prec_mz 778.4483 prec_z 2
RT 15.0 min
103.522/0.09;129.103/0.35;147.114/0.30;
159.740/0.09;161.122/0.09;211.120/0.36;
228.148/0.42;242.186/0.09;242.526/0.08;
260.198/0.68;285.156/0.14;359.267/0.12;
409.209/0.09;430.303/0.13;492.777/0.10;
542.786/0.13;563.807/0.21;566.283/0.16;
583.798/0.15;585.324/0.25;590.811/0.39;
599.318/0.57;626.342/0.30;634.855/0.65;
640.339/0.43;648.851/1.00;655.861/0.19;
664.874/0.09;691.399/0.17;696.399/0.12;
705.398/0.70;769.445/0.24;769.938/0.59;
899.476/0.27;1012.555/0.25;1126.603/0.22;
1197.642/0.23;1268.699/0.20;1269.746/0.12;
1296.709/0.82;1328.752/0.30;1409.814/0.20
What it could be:
1. ARPTSKEEINAVLK [high]
Mods: none
Mass error: +5.8 ppm
Cleavages seen: 7 of 13
From protein: Glyceraldehyde-3-phosphate dehydrogenase (gap, A0A6N7IU28)
Position in protein: 249-262
Peptide ends: one end was not made by the enzyme
Order not shown by the fragments: A1-R2, P3-E8
Peak labels:
y1-18 129.10
y1 147.11
b2-17 211.12
b2 228.15
y2-18 242.19
y2 260.20
NAV internal 285.16
y3 359.27
y4 430.30
b10^2 563.81
b11-17^2 590.81
b11^2 599.32
b12-17^2 640.34
b12^2 648.85
y12-18^2 655.86
y12^2 664.87
b13-18^2 696.40
b13^2 705.40
precursor-18^2 769.45
precursor-17^2 769.94
b8 899.48
b9 1012.56
b10 1126.60
b11 1197.64
a12 1268.70
b12 1296.71
y12 1328.75
b13 1409.81

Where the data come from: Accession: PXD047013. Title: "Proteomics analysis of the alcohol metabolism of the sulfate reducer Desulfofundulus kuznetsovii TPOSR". The biological material was derived from Desulfofundulus sp. TPOSR. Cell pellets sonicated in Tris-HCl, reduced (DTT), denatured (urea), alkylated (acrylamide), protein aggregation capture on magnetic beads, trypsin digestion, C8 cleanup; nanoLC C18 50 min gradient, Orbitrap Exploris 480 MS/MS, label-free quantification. The sample: strain: TPOSR (DSM 110707); genome: GCF_011393055.1; material: cells; treatment: methanol (20 mM) as electron donor; time: mid-exponential phase. Proteolytic enzyme: trypsin. Spectra from Orbitrap Exploris 480, fragmentation method HCD.